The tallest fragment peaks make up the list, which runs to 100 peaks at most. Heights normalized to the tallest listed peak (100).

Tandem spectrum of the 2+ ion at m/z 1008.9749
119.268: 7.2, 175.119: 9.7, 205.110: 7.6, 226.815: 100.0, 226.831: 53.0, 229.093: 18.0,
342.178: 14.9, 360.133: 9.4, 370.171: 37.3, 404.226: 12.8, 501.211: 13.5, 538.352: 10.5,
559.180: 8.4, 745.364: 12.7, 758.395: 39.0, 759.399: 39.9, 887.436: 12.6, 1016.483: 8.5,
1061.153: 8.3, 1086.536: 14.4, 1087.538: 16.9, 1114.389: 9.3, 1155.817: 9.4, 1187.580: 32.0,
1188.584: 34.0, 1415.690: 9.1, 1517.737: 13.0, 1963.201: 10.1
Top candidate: [+42.0106]-VNNMTDLTAQEPAWQTR
Est. probability: 0.99
PTMs: acetylation on the N-terminus; Mass error: -0.9 ppm; Cleavages seen: 9 of 16; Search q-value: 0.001; Measured neutral mass: 2015.935 Da; Order not fixed by the main ion series: V1-N3, D6-L7, A9-Q10, P12-W14, Q15-T16
Ion assignments: {"175.119": "y(1)", "342.178": "a(3)", "360.133": "internal-NNM", "370.171": "b(3)", "404.226": "y(3)", "501.211": "b(4)", "758.395": "y(6)", "887.436": "y(7)", "1086.536": "y(9)", "1087.538": "y(9)+i", "1187.580": "y(10)", "1188.584": "y(10)+i", "1415.690": "y(12)"}

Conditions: Protein digestion was performed with trypsin. The mass spectrometer used for acquisition was Orbitrap Fusion Lumos.